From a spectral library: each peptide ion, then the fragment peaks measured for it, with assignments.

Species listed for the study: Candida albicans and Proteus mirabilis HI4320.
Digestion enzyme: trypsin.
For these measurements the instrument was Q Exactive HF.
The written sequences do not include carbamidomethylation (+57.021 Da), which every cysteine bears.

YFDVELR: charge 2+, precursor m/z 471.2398
120.081 86 imm F
129.102 39
130.086 22
136.075 100 imm Y
169.134 18
175.118 26 y(1)
244.167 17
267.115 24
283.145 28 a(2)
288.203 28 y(2)
302.801 44
302.841 33
516.305 23 y(4)
631.336 19 y(5)
720.467 18
910.109 21
Probability: 0.95

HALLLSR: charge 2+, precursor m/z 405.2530
120.081 19
129.102 4
130.062 9
136.076 3
136.087 30
138.066 9
141.102 4
147.112 3
157.108 5 y(1)-H2O
157.133 11 int. AL-CO
158.092 22 y(1)-NH3
164.081 13
166.061 6
169.098 3
171.149 8
175.087 3
175.119 69 y(1)
181.108 83 a(2)
181.126 5
185.128 24 int. AL
192.076 7
199.180 19 int. LL-CO
201.123 7 int. LS
202.119 7
209.103 92 b(2)
227.113 4
227.175 34 int. LL
234.124 6
240.133 3
244.139 3 y(2)-H2O
245.124 35 y(2)-NH3
253.189 5
257.159 7
262.150 13 y(2)
267.115 5
276.174 3
298.212 31 int. ALL
302.799 10
304.177 33 b(3)-H2O
322.187 10 b(3)
340.198 4
340.259 4 int. LLL
345.222 5
358.207 22 y(3)-NH3
375.235 11 y(3)
376.234 3
377.174 3
384.238 3
411.294 3 int. ALLL
416.261 12
419.240 3
435.265 7
453.280 3
454.271 3
471.290 6 y(4)-NH3
476.248 3
488.320 30 y(4)
513.315 31
547.332 8
570.290 3
583.389 4 y(5)-H2O
584.385 4
601.402 79 y(5)
610.367 14
654.423 4 y(6)-H2O
655.421 5
672.440 100 y(6)
672.568 6
Probability: 0.99

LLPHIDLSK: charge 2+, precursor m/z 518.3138
120.081 80
129.102 57 y(1)-H2O
130.086 41 y(1)-NH3
136.076 30
141.103 9
143.082 7
147.113 42 y(1)
158.092 10
159.092 8
166.061 26
169.098 11
169.134 27
173.129 8
175.119 45
183.112 7
183.882 7
185.165 15
186.122 7
197.091 8
197.128 21
199.108 7
199.181 59 a(2)
200.140 8
201.124 10
204.135 11
207.124 19
214.119 15
215.139 8
216.134 7 y(2)-H2O
218.471 13
223.156 16
227.174 9 b(2)
233.132 35
233.164 30
234.144 20 y(2)
235.119 100
247.137 8
251.151 12
259.815 7
261.127 8
261.159 10
299.062 10
304.144 14
347.229 17 y(3)
348.203 11 int. LPH
356.703 8 y(6)^2
366.176 15 int. HID
390.211 8
462.258 25 y(4)
463.228 45 int. PHID
479.261 12 int. HIDL
548.312 12
550.780 8
560.311 18
575.339 40 y(5)
576.332 12
673.391 14
704.353 10
712.398 24 y(6)
774.440 11
775.391 29
776.407 14
809.451 20 y(7)
922.461 10
Probability: 0.99

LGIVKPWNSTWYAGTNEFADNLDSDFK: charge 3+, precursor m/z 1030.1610
120.081 16 imm F
129.102 45 y(1)-H2O
130.065 25
130.086 7 y(1)-NH3
132.081 15
136.076 42 imm Y
141.066 3 int. GT-H2O
143.118 4 a(2)
147.113 12 y(1)
159.078 4 int. GT
159.091 100 imm W
171.113 9 b(2)
185.165 4
187.087 5
207.113 7 int. YA-CO
216.098 9 int. TN
226.082 4 int. NE-H2O
228.134 4 int. NL
228.170 16 int. VK
230.077 5 int. DN
231.113 7
235.107 8 int. YA
239.175 6
244.092 11 int. NE
255.109 5 int. GTN-H2O
256.144 7 int. PW-CO
260.139 4 int. TW-CO
270.182 6 int. GIV
273.119 4 int. GTN
276.171 4 y(2)-H2O
284.141 15 int. PW
284.196 47 b(3)
288.134 6 int. TW
292.130 4 int. YAG
294.181 40 y(2)
301.116 5 int. ADN
305.128 4
318.093 4 int. DSD
322.155 10 int. WY-CO
326.145 4
343.162 5 int. DNL
344.197 5
345.142 5 int. TNE
350.149 5 int. WY
355.270 16 a(4)
375.166 3 int. STW
383.265 17 b(4)
391.155 5
398.182 19 int. PWN
402.160 5 int. GTNE
409.208 10 y(3)
456.175 3
458.184 3
467.204 4
473.198 4
485.214 9 int. PWNS
486.211 3
496.240 33 y(4)
504.208 3
511.361 6 b(5)
545.218 4
550.240 7
551.234 4
568.247 8
575.242 4
586.261 6 y(10)^2
603.241 3
611.267 27 y(5)
632.847 5 b(11)-H2O^2
696.351 4
710.340 4
714.361 8
724.350 15 y(6)
731.276 3
754.329 5
772.341 7 int. PWNSTW
794.493 4 b(7)
821.365 5 y(7)-NH3
838.393 27 y(7)
878.348 4
900.433 7
908.541 6 b(8)
918.387 4
935.405 5 y(8)-H2O
936.392 4 y(8)-NH3
953.419 26 y(8)
995.565 4 b(9)
1006.438 5 y(9)-H2O
1007.432 5 y(9)-NH3
1024.457 30 y(9)
1063.503 4
1078.608 11 b(10)-H2O
1096.617 17 b(10)
1171.525 24 y(10)
1282.711 8
1300.565 8 y(11)
1414.609 7 y(12)
1555.664 4 y(14)-NH3
1572.681 8 y(14)
1643.719 6 y(15)
Probability: 0.99

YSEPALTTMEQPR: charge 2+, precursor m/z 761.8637
120.080 13
129.102 44
130.086 16
136.075 95 imm Y
141.102 50 int. PA-CO
147.113 30
169.097 93 int. PA
175.118 32 y(1)
178.086 12
182.128 12
183.113 13
183.149 15
186.122 14
197.128 13 int. LT-H2O
199.071 14
201.122 25
211.144 23
215.138 18 int. LT
216.065 21
223.108 19 a(2)
227.103 15 int. EP
229.118 29
230.146 11
233.092 57 b(2)-H2O
248.159 38
251.103 17 b(2)
255.145 17 y(2)-NH3
272.171 41 y(2)
274.786 10
282.180 31 int. PAL
287.141 11
298.178 13
312.191 11
338.182 16
343.205 14
361.108 12
362.132 22 b(3)-H2O
365.216 20
367.976 10
374.205 13
399.225 31
400.227 77 y(3)
417.244 11
418.268 13
419.266 16
420.271 17
445.246 13
502.267 17
522.196 10
529.270 13 y(4)
660.310 36 y(5)
862.406 100 y(7)
975.491 62 y(8)
1046.522 39 y(9)
1143.583 85 y(10)
Probability: 0.99

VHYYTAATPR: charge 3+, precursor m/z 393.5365
127.086 4
129.102 20
130.097 4
136.076 49 imm Y
138.066 3
140.082 8
141.102 3
143.117 5
145.097 7 int. TA-CO
147.112 4
155.081 4 int. TA-H2O
157.133 11
158.092 25 y(1)-NH3
164.117 6
166.060 30
169.097 4
171.112 11
173.092 7 int. TA
175.119 100 y(1)
178.204 4
181.096 4
183.149 6
185.128 8
185.163 5
186.087 4
186.124 10
197.128 6
209.091 4
209.140 17 a(2)
212.139 7
213.122 6
214.118 5 y(4)-NH3^2
215.139 26
216.306 8
220.108 27
228.134 4
229.132 4
230.149 4
237.134 87 b(2)
240.134 5
241.117 13
243.133 9
246.156 4
247.106 3
252.108 10
254.158 5
255.145 42 y(2)-NH3
258.110 4
258.144 6
271.175 13
272.171 57 y(2)
273.135 8 int. HY-CO
276.167 4
288.201 9
301.128 16 int. HY
302.802 9
312.165 5
315.129 6
327.136 4 int. YY
329.193 14
342.212 10
350.218 4
351.175 5
354.201 15
359.239 36
373.218 22 y(3)
382.188 4 b(3)-H2O
383.198 6
389.250 5
400.194 55 b(3)
410.171 4
413.221 3
425.276 6
426.246 22 y(4)-H2O
442.299 5
444.256 38 y(4)
446.180 7
453.272 7
458.306 26
470.294 7
480.066 3
488.280 10
497.282 4 y(5)-H2O
508.408 4
515.294 21 y(5)
526.308 9
535.268 5 a(4)
547.227 5
555.323 11
563.260 4 b(4)
572.260 4
572.352 50
583.320 7
616.342 22 y(6)
646.294 6 b(5)-H2O
656.331 3
673.362 63
692.389 6
709.412 19
808.469 5
Probability: 0.99